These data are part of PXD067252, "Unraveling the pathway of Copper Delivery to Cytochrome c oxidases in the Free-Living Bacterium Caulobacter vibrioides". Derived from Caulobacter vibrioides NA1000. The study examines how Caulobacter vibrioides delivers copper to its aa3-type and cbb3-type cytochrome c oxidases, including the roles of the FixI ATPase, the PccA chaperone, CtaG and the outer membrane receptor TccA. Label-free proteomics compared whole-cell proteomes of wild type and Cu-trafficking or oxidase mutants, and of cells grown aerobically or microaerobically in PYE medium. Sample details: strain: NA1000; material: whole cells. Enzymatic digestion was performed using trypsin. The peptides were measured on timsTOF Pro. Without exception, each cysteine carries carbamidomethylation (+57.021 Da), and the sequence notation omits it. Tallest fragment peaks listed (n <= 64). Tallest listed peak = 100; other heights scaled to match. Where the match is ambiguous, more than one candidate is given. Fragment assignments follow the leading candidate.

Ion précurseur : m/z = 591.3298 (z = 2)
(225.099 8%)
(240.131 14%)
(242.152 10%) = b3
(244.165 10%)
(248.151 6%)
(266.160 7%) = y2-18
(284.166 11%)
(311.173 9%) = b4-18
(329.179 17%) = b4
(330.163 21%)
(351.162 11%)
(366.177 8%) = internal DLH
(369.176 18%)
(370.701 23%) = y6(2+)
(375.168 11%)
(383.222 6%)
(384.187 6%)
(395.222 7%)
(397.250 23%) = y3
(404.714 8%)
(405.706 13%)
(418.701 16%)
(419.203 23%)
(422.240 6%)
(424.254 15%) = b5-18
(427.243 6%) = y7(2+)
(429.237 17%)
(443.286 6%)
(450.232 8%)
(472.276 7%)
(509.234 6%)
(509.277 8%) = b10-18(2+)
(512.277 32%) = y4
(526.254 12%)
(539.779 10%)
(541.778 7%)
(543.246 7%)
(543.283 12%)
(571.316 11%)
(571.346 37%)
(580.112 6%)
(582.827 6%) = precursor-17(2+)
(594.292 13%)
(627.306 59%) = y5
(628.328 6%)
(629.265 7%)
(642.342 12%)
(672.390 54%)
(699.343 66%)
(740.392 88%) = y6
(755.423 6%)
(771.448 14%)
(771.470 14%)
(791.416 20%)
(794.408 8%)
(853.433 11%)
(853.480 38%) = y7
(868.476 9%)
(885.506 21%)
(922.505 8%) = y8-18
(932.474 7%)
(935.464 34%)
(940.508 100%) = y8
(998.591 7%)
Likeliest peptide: GAISLLN[+0.9840]DLHK, 0.99
Modifications: deamidation on N7; Theoretical neutral mass: 1180.6452 Da; Precursor mass error: -0.1 ppm; Explained intensity: 41%; Bond coverage: 6 of 10; From protein: PepSY-associated transmembrane protein (CCNA_03155, A0A0H3CCE6); Measured neutral mass: 1180.645 Da; Stretches of unproven order: G1-I3, L9-K11